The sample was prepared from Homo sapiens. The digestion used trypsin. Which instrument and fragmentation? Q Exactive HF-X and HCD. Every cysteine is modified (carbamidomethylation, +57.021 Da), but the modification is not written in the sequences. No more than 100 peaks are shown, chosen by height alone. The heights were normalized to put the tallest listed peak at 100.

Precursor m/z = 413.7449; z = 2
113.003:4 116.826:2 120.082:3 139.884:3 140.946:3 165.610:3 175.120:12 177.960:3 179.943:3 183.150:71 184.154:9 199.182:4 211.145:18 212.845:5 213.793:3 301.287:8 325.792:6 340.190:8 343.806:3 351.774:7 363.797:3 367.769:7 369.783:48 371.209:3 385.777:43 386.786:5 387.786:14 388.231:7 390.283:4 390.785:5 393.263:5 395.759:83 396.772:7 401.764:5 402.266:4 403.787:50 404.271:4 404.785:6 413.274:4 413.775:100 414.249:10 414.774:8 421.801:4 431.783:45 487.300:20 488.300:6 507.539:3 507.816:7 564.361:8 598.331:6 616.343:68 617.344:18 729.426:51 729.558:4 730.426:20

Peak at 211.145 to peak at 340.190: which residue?
Taking the difference yields 129.045, in agreement with glutamate (E), residue mass 129.043.

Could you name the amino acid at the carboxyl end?
Arginine, i.e. R.

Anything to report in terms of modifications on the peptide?
The answer is no.

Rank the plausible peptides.
PLEVNVR
Estimated confidence: confident, 98%

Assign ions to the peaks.
y1+ = 175.120, a2+ = 183.150, a2+ iso1 = 184.154, b2+ = 211.145, b3+ = 340.190, y3-NH3+ = 371.209, y3+ = 388.231, y4+ = 487.300, y4+ iso1 = 488.300, y5-H2O+ = 598.331, y5+ = 616.343, y5+ iso1 = 617.344, y6+ = 729.426, y6+ iso1 = 730.426

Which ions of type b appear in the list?
b2 and b3.

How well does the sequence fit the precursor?
Calc. m/z 413.7427, error +5.3 ppm.